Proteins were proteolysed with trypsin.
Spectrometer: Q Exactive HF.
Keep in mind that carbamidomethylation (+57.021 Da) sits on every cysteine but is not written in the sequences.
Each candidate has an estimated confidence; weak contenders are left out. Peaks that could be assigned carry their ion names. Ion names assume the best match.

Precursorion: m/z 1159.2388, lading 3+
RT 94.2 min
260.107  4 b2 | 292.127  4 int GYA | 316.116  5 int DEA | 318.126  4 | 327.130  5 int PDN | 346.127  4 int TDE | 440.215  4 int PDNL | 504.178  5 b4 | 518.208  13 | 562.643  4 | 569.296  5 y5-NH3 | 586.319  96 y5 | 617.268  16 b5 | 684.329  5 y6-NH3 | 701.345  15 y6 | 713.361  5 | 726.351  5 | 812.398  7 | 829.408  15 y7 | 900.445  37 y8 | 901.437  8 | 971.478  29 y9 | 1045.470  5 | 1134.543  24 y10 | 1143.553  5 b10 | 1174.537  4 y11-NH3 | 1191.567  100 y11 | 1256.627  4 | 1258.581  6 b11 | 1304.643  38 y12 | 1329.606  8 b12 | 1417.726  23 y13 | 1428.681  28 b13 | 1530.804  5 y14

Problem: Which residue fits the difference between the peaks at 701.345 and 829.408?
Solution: Delta = 128.063; match: glutamine (Q) (residue mass 128.059).

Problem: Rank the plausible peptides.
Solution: CVEDLKNGQVDAVTTDEAILIGYAAQDPDNLK (99%)

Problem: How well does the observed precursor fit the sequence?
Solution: From the calculated m/z, 1159.2348, an error of +3.5 ppm follows.

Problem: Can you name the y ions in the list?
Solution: y5, y6, y7, y8, y9, y10, y11, y12, y13 and y14.